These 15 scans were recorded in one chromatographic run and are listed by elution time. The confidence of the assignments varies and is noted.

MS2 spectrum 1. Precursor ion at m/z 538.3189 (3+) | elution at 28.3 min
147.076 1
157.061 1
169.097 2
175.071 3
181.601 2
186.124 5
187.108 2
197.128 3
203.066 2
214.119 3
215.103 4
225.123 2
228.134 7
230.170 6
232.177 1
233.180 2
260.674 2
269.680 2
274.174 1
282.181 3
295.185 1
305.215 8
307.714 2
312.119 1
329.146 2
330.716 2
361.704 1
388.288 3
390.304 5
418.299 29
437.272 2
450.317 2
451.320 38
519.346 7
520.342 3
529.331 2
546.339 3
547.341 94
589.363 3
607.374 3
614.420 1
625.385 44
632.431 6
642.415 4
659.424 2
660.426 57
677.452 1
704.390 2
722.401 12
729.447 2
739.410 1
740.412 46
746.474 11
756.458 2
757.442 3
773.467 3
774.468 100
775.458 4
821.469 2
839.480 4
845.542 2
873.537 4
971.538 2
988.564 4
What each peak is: 228.134: internal-IN; 305.215: whole tag; 390.304: a1+; 418.299: b1+; 451.320: y1+; 519.346: a2+; 529.331: b2-H2O+; 547.341: b2+; 632.431: a3+; 642.415: b3-H2O+; 660.426: b3+; 746.474: a4+; 756.458: b4-H2O+; 757.442: b4-NH3+; 774.468: b4+; 821.469: y5-H2O+; 839.480: y5+
Proposed peptide: [TMTpro]-LEINGETTK[TMTpro] (prob. 0.98)
Monoisotopic mass: 1611.9329 Da
Taxon: Mus musculus

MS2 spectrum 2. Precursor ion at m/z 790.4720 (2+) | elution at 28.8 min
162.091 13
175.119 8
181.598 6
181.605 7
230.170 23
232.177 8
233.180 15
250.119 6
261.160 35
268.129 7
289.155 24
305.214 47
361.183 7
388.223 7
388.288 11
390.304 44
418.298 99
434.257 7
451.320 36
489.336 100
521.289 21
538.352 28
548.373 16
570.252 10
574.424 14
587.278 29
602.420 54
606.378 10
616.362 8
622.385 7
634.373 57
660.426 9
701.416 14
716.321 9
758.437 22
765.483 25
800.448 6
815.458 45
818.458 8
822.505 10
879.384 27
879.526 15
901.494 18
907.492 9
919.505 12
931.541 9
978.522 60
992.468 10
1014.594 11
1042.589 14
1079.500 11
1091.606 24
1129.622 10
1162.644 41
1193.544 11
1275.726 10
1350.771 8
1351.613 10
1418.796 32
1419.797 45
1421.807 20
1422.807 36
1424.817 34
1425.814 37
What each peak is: 305.214: whole tag; 390.304: a1+; 418.298: b1+; 451.320: y1+; 489.336: b2+; 538.352: y2+; 574.424: a3+; 602.420: b3+; 701.416: y3+; 758.437: y4+; 765.483: b4+; 815.458: y5+; 822.505: b5+; 879.526: b6+; 978.522: y6+; 1014.594: a7+; 1042.589: b7+; 1091.606: y7+; 1129.622: b8+; 1162.644: y8+
Proposed peptide: [TMTpro]-IAIYGGYSK[TMTpro] (prob. 0.99)
Monoisotopic mass: 1578.9267 Da
Taxon: Mus musculus

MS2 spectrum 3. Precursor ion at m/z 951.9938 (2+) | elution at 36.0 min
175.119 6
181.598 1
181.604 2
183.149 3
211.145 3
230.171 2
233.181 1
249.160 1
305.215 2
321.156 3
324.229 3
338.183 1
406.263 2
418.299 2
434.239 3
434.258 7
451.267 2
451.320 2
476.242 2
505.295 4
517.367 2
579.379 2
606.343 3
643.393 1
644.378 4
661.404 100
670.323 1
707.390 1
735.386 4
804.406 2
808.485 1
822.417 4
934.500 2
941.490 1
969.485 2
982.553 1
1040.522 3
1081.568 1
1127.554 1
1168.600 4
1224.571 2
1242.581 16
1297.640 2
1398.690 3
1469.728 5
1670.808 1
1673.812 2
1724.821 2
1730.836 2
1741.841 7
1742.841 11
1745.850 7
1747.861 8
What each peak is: 175.119: y1+; 183.149: internal-PI-CO; 211.145: internal-PI; 305.215: whole tag; 321.156: y2-NH3+; 324.229: internal-PIL; 338.183: y2+; 406.263: a1+; 434.239: y3-NH3+; 434.258: b1+; 451.267: y3+; 505.295: b2+; 606.343: b3+; 644.378: y5-NH3+; 661.404: y5+; 707.390: a4+; 735.386: b4+; 804.406: b5-H2O+; 822.417: b5+; 934.500: y8+; 941.490: a6+; 969.485: b6+; 1040.522: b7+; 1081.568: y9+; 1127.554: b8+; 1168.600: y10+; 1224.571: b9-H2O+; 1242.581: b9+; 1297.640: y11+; 1398.690: y12+; 1469.728: y13+
Proposed peptide: [TMTpro]-EATESFASDPILYR (prob. 0.99)
Monoisotopic mass: 1901.9695 Da
Taxon: Mus musculus

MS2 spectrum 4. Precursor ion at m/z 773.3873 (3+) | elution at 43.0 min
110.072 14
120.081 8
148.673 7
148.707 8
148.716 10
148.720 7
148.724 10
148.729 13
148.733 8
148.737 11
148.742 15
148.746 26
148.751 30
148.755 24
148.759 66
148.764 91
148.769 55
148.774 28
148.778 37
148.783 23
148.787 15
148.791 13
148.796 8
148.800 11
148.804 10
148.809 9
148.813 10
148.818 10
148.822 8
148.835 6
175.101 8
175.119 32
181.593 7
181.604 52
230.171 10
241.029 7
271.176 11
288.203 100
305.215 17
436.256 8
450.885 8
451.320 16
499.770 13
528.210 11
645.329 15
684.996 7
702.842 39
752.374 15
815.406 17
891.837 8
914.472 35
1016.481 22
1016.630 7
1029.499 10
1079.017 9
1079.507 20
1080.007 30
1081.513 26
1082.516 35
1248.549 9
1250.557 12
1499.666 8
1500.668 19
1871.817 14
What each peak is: 175.119: y1+; 271.176: y2-NH3+; 288.203: y2+; 305.215: whole tag; 436.256: b1+; 528.210: internal-PWED; 645.329: b8++; 702.842: b9++; 752.374: b10++; 815.406: y6+; 914.472: y7+; 1029.499: y8+; 1499.666: y12+
Proposed peptide: [TMTpro]-MNLRPEEDDVPWEDLR (prob. 0.90)
Monoisotopic mass: 2317.1333 Da
Taxon: Mus musculus

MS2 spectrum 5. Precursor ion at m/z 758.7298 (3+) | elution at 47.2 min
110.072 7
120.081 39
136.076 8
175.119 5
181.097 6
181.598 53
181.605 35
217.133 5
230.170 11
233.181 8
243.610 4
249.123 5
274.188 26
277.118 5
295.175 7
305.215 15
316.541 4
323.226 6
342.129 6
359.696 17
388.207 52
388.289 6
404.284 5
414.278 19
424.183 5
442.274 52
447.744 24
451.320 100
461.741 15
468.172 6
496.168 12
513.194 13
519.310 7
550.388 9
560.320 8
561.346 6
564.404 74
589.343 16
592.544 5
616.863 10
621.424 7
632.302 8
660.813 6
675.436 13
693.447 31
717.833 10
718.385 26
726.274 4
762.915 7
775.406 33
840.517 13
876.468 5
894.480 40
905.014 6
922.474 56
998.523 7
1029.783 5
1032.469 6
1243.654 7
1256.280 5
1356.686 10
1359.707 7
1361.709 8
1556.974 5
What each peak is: 110.072: Imm-H; 120.081: Imm-F; 249.123: internal-FE-CO; 277.118: internal-FE; 295.175: b2++; 305.215: whole tag; 342.129: internal-PT[Formyl]D; 359.696: b3++; 388.207: b4++; 414.278: a1+; 442.274: b1+; 451.320: y1+; 461.741: b5++; 513.194: internal-PT[Formyl]DGN; 561.346: a2+; 564.404: y2+; 589.343: b2+; 632.302: b8++; 660.813: b9++; 675.436: y3-H2O+; 693.447: y3+; 717.833: b10++; 718.385: b3+; 775.406: b4+; 840.517: y4+; 894.480: a5+; 922.474: b5+
Proposed peptide: [TMTpro]-HFEGFPT[Formyl]DGNFELK[TMTpro] (prob. 0.85)
Monoisotopic mass: 2273.1614 Da
Taxon: Mus musculus

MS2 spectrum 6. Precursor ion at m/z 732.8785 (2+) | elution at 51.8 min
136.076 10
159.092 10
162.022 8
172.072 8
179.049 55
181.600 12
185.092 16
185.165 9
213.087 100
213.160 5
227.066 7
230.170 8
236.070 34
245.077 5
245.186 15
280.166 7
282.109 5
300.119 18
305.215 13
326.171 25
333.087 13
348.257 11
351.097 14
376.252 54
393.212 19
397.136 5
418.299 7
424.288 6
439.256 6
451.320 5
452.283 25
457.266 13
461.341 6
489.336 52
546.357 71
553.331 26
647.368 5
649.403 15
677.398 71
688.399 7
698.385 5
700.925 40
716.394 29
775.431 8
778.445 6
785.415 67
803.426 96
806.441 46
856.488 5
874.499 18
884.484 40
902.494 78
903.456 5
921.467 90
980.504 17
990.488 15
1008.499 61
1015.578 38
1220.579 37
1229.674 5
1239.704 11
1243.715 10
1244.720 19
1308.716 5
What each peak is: 136.076: Imm-Y; 179.049: y1+; 236.070: y2+; 305.215: whole tag; 333.087: y3-H2O+; 351.097: y3+; 424.288: a1+; 452.283: b1+; 553.331: b2+; 688.399: a3+; 698.385: b3-H2O+; 716.394: b3+; 775.431: a4+; 785.415: b4-H2O+; 803.426: b4+; 874.499: a5+; 884.484: b5-H2O+; 902.494: b5+; 1015.578: b6+; 1229.674: b8+
Proposed peptide: [TMTpro]-FTYSVLVDGC[Carbamidomethyl] (prob. 0.90)
Monoisotopic mass: 1463.7291 Da
Taxon: Mus musculus

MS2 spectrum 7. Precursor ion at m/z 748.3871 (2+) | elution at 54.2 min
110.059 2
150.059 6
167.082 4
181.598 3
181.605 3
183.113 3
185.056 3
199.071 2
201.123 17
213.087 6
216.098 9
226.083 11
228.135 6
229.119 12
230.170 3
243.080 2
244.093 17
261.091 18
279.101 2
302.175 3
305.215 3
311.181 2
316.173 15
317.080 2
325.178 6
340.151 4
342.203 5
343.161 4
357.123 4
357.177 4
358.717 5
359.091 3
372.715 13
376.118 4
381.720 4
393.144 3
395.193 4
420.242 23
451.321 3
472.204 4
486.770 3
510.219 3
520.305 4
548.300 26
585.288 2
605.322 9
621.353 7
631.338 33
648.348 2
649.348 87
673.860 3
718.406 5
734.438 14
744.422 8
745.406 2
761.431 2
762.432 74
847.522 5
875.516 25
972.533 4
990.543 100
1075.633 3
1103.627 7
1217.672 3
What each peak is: 150.059: y1+; 201.123: internal-LD-CO; 216.098: internal-NE-CO; 226.083: internal-NE-H2O; 228.135: internal-LN; 229.119: internal-LD; 244.093: internal-NE; 261.091: y2-H2O+; 279.101: y2+; 305.215: whole tag; 342.203: internal-LLD; 343.161: internal-DLN; 357.177: internal-LNE; 376.118: y3-NH3+; 393.144: y3+; 420.242: b1+; 472.204: internal-DLNE; 520.305: a2+; 548.300: b2+; 621.353: a3+; 631.338: b3-H2O+; 649.348: b3+; 734.438: a4+; 744.422: b4-H2O+; 745.406: b4-NH3+; 762.432: b4+; 847.522: a5+; 875.516: b5+; 972.533: b6-H2O+; 990.543: b6+; 1075.633: a7+; 1103.627: b7+; 1217.672: b8+
Proposed peptide: [TMTpro]-DQTLLDLNEM (prob. 0.99)
Monoisotopic mass: 1494.7561 Da

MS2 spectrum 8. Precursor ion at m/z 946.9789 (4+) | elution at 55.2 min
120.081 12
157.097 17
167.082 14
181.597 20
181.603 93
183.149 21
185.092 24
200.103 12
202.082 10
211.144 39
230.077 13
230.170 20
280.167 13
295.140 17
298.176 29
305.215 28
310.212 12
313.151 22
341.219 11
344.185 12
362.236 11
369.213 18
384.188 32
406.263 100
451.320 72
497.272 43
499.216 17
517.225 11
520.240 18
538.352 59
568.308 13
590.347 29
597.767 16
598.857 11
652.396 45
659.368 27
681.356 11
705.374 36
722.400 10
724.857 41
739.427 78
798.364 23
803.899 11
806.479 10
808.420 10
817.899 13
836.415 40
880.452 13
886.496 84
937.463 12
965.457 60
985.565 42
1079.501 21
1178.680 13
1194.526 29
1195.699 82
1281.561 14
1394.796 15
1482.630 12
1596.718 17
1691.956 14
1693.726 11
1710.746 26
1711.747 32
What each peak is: 120.081: Imm-F; 157.097: internal-PS-CO; 167.082: internal-PS-H2O; 183.149: internal-PL-CO; 185.092: internal-PS; 200.103: internal-QA; 202.082: internal-SN; 211.144: internal-PL; 230.077: internal-ND; 280.167: internal-PSL-H2O; 295.140: internal-PSQ-H2O; 298.176: internal-PSL; 305.215: whole tag; 310.212: internal-PLV; 313.151: internal-PSQ; 369.213: internal-APSL; 384.188: internal-PSQA; 406.263: b1+; 451.320: y1+; 497.272: internal-PSLAQ; 538.352: y2+; 590.347: b3+; 652.396: y3+; 705.374: b4+; 722.400: y4-NH3+; 739.427: y4+; 808.420: a5+; 836.415: b5+; 886.496: y5+; 937.463: a6+; 965.457: b6+; 985.565: y6+; 1079.501: b7+; 1178.680: y8-NH3+; 1194.526: b8+; 1195.699: y8+; 1281.561: b9+; 1394.796: y10+; 1482.630: b11+; 1691.956: y13+; 1693.726: b13-NH3+; 1710.746: b13+; 1711.747: b13+ iso1
Proposed peptide: [TMTpro]-TPSS[Formyl]MENDSSNLDPSQAPSLAQPLVFSNSK[TMTpro] (prob. 0.80); or [TMTpro]-TPS[Formyl]SMENDSSNLDPSQAPSLAQPLVFSNSK[TMTpro] (prob. 0.05)
The doubt is over which residue is modified.

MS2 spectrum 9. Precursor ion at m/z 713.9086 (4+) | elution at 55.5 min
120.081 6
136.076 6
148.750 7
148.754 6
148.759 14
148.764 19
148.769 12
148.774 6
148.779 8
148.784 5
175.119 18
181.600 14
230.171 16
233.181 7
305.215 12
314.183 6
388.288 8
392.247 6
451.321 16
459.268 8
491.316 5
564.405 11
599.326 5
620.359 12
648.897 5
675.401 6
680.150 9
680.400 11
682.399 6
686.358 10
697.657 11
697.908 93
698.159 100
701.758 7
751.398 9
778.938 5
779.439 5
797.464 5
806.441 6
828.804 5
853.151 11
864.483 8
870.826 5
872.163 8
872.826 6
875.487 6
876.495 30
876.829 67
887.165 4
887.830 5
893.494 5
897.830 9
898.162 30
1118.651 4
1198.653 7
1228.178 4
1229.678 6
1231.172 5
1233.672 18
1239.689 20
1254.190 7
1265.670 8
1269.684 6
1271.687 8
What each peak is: 175.119: y1+; 305.215: whole tag; 392.247: b1+; 459.268: y4+; 491.316: b2+; 599.326: y6-CH4SO+; 620.359: b3+; 648.897: b6++; 686.358: y7-CH4SO+; 697.657: precursor-CH4SO++++; 697.908: precursor-CH4SO++++ iso1; 698.159: precursor-CH4SO++++ iso2; 751.398: b4+; 778.938: b8++; 779.439: b8++ iso1; 864.483: b5+; 1254.190: b14++
Proposed peptide: [TMTpro]-SVEMLK[TMTpro]EMIK[TMTpro]SGM[Oxidation]NVAR isolated at M+1 (prob. 0.75); or [TMTpro]-SVEMLK[TMTpro]EM[Oxidation]IK[TMTpro]SGMNVAR isolated at M+1 (prob. 0.15)
The doubt is over which residue is modified.
Taxon: Mus musculus

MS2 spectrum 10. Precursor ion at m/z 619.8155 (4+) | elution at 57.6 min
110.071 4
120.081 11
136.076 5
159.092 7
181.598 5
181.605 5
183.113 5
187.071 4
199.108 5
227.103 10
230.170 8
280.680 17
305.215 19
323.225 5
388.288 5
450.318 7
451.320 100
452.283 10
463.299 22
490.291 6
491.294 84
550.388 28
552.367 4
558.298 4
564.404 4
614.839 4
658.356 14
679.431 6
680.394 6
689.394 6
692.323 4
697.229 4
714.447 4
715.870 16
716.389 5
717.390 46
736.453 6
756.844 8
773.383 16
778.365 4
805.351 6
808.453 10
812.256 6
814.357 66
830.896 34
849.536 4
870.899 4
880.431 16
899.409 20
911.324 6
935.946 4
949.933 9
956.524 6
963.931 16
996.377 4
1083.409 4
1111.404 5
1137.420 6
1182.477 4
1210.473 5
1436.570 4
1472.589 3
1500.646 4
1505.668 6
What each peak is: none made
Proposed peptide: unassigned

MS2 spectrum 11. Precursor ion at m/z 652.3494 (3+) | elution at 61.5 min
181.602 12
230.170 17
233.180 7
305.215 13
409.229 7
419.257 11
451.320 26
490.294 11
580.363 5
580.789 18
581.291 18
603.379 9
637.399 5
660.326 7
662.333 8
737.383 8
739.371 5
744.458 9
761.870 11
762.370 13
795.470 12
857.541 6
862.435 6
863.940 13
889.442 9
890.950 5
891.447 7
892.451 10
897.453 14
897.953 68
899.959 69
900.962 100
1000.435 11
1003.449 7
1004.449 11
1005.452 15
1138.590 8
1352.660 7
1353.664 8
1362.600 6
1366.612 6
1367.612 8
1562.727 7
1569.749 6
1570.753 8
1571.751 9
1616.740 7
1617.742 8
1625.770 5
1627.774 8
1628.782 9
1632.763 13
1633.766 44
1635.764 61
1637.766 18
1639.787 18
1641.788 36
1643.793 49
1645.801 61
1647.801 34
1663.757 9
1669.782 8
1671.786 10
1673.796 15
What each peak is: 305.215: whole tag; 419.257: b1+; 451.320: y1+; 490.294: b2+; 603.379: b3+; 637.399: y2+; 795.470: y4+; 1352.660: y8+; 1353.664: y8+ iso1
Proposed peptide: [TMTpro]-NALFC[Carbamidomethyl]LDSAWK[TMTpro] and a sodium ion in place of a proton (+21.982 Da), position not fixed by the fragments (prob. 0.40)

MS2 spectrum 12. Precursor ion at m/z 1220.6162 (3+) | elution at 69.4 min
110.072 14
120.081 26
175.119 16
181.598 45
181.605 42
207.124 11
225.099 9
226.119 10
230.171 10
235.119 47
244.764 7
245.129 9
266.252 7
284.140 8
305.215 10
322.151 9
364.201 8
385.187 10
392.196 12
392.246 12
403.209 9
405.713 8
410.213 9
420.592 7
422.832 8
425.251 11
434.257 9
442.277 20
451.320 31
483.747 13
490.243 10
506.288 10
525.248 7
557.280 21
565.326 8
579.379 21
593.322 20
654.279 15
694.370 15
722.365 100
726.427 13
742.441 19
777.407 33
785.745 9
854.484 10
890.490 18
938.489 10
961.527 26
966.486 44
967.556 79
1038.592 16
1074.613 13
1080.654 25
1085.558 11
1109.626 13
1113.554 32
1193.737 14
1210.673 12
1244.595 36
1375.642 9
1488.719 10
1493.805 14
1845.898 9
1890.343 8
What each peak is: 110.072: Imm-H; 120.081: Imm-F; 207.124: internal-PH-CO; 225.099: internal-HS; 226.119: internal-PQ; 235.119: internal-PH; 245.129: internal-PF; 284.140: internal-PW; 305.215: whole tag; 322.151: internal-PHS; 385.187: internal-PWT; 392.196: internal-PFF; 392.246: b1+; 403.209: internal-PAPH; 451.320: y1+; 490.243: internal-PAPHS; 506.288: b2+; 565.326: a3+; 579.379: y2+; 593.322: b3+; 654.279: internal-PFFMM; 694.370: a4+; 722.365: b4+; 742.441: y3+; 938.489: a6+; 966.486: b6+; 967.556: y5+; 1038.592: y6+; 1085.558: a7+; 1109.626: y7+; 1113.554: b7+; 1210.673: y8+; 1244.595: b8+; 1375.642: b9+; 1488.719: b10+; 1493.805: y10+
Proposed peptide: [TMTpro]-SNSEPFFMMISTPAPHSPWTAAPQYQK[TMTpro] isolated at M+1 (prob. 0.99)
Monoisotopic mass: 3657.8245 Da
Taxon: Mus musculus

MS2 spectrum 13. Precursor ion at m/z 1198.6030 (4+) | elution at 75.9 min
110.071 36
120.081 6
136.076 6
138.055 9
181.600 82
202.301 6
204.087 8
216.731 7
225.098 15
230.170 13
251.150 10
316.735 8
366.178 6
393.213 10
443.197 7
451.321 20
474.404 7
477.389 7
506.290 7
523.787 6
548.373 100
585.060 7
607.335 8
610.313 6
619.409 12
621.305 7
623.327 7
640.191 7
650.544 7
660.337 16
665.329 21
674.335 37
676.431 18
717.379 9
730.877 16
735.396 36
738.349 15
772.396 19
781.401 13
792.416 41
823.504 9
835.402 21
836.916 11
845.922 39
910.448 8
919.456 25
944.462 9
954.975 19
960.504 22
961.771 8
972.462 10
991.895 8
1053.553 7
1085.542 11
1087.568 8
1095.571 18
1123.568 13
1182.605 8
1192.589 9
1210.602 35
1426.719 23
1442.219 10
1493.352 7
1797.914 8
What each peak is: 110.071: Imm-H; 120.081: Imm-F; 136.076: Imm-Y; 225.098: internal-SH; 251.150: internal-HL; 366.178: internal-DHL; 393.213: internal-PPPT; 443.197: internal-PMVD; 451.321: y1+; 506.290: b2+; 548.373: y2+; 607.335: b3+; 619.409: y3+; 621.305: internal-PPPTPM; 674.335: b10++; 676.431: y4+; 717.379: b4-H2O+; 730.877: b11++; 735.396: b4+; 772.396: b12-H2O++; 781.401: b12++; 792.416: b5+; 823.504: y5+; 836.916: b13-H2O++; 845.922: b13++; 910.448: b14-H2O++; 919.456: b14++; 954.975: b15++; 960.504: b7+; 1053.553: y7+; 1095.571: a8+; 1123.568: b8+; 1182.605: y8+; 1192.589: b9-H2O+; 1210.602: b9+; 1426.719: y10+; 1797.914: y14+
Proposed peptide: [TMTpro]-SNTQGPAYSHLTEFAPPPTPMVDHLVASNPFEDDFGAPK[TMTpro] isolated at M+1 (prob. 0.95)
Monoisotopic mass: 4789.3620 Da
Taxon: Mus musculus

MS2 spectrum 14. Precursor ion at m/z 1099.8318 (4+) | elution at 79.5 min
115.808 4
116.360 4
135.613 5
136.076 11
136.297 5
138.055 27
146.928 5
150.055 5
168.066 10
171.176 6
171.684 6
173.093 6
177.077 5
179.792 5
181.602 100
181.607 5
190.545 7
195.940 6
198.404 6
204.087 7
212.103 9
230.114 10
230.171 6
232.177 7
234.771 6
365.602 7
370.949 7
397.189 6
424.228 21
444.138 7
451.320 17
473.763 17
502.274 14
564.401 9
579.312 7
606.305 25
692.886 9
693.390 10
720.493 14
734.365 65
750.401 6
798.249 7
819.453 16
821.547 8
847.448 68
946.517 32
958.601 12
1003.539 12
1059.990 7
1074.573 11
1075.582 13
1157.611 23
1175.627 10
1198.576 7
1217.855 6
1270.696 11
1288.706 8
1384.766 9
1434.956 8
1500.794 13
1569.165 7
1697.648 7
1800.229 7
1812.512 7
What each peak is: 136.076: Imm-Y; 173.093: internal-AT; 212.103: internal-TQ-H2O; 230.114: internal-TQ; 451.320: y1+; 564.401: y2+; 606.305: b3+; 692.886: y10++; 693.390: y10++ iso1; 720.493: y4+; 734.365: b4+; 819.453: a5+; 821.547: y5+; 847.448: b5+; 946.517: b6+; 958.601: y6+; 1003.539: b7+; 1074.573: b8+; 1075.582: b8+ iso1; 1157.611: b9-H2O+; 1175.627: b9+; 1270.696: b10-H2O+; 1288.706: b10+; 1384.766: y10+
Proposed peptide: [TMTpro]-EGDQIVGATIYFDNLQSGEVTQLLNTMGHHTVGLK[TMTpro] isolated at M+2 (prob. 0.70); or [TMTpro]-EGDQIVGATIYFDNLQSGEVTQLLN[Deamidated]TMGHHTVGLK[TMTpro] isolated at M+1 (prob. 0.15)
A deamidated peptide is hard to tell from a heavier isotope of the unmodified one.
Taxon: Mus musculus

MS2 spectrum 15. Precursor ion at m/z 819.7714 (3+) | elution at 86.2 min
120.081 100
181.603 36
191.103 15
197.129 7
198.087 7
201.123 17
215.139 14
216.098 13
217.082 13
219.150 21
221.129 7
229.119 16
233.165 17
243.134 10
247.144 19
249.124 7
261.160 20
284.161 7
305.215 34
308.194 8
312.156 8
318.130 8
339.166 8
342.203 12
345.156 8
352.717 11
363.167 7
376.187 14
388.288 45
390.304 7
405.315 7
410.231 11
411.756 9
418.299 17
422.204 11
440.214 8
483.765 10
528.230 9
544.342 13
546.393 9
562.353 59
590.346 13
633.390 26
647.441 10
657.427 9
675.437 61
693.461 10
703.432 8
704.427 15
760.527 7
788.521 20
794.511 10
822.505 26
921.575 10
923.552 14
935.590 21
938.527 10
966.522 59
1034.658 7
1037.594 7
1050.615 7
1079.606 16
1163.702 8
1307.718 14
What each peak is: 120.081: Imm-F; 191.103: y2+; 198.087: internal-GSA-H2O; 216.098: internal-GSA; 305.215: whole tag; 318.130: internal-SET; 342.203: internal-LLD; 376.187: internal-DFL; 390.304: a1+; 418.299: b1+; 544.342: b3-H2O+; 562.353: b3+; 633.390: b4+; 704.427: b5+; 938.527: a7+; 966.522: b7+; 1079.606: b8+; 1307.718: b10+
Proposed peptide: [TMTpro]-LGSAADFLLDISETDLSTLTA (prob. 0.90)
Monoisotopic mass: 2456.2859 Da
Taxon: Mus musculus

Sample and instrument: Taxonomy: Mus musculus. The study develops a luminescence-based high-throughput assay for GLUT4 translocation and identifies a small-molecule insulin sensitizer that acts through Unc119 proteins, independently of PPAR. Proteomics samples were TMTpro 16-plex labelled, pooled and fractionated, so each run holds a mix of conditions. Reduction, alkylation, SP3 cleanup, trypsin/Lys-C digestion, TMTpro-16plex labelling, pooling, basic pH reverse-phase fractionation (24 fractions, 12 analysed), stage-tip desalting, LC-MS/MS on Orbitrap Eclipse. The sample: multiplex: pooled TMTpro-16plex channels of mixed experimental conditions. The sample was digested using trypsin. Tandem mass spectra were obtained on Orbitrap Eclipse by means of HCD fragmentation.